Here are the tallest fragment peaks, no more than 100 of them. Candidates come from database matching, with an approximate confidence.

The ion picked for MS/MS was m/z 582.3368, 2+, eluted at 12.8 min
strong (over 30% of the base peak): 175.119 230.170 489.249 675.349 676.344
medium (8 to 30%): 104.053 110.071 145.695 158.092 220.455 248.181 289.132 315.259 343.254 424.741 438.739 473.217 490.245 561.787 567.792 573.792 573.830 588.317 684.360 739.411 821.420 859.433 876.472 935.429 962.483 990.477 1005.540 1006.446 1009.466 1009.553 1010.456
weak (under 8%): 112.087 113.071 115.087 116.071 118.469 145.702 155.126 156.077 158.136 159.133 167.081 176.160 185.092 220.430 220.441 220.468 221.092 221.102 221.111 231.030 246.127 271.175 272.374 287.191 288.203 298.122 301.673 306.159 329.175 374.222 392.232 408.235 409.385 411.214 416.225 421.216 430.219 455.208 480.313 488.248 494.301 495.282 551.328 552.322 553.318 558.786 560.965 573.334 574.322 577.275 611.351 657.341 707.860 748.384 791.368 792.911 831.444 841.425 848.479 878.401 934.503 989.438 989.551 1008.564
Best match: [+229.1629]-LHMQHIR, 98%
PTMs: a TMT 6/10/11-plex tag on the N-terminus
Cleavages seen: 6 of 6
Taxon: Oceanidesulfovibrio marinus
Precursor neutral mass: 1162.659 Da
Explained peaks: 104.053 is immonium M, 110.071 is immonium H, 112.087 is immonium R-NH3, 158.092 is y1-NH3, 175.119 is y1, 230.170 is whole tag, 271.175 is y2-NH3, 288.203 is y2, 315.259 is a1, 343.254 is b1, 408.235 is y3-NH3, 411.214 is y6²⁺, 438.739 is b5²⁺, 480.313 is b2, 495.282 is b6²⁺, 553.318 is y4, 573.334 is precursor-H2O²⁺, 611.351 is b3, 684.360 is y5, 739.411 is b4, 821.420 is y6, 848.479 is a5, 876.472 is b5, 989.551 is b6
Looks chimeric with: [+229.1629]-GSDVSPSMR [z=2] - 306.159 is y2, 374.222 is b2, 489.249 is b3, 490.245 is y4, 577.275 is y5, 588.317 is b4, 675.349 is b5, 676.344 is y6, 791.368 is y7, 859.433 is b7, 878.401 is y8, 990.477 is b8

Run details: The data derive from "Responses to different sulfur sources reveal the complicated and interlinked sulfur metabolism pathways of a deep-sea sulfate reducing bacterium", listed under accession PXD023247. The origin of the sample is Oceanidesulfovibrio marinus. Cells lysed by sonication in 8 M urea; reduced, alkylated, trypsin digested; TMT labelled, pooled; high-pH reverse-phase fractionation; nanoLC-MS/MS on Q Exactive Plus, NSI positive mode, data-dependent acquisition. Experimental condition: run type: fraction series; strain: CS1; material: cells. Cleaved with trypsin. How were the spectra acquired? On Q Exactive Plus, using HCD.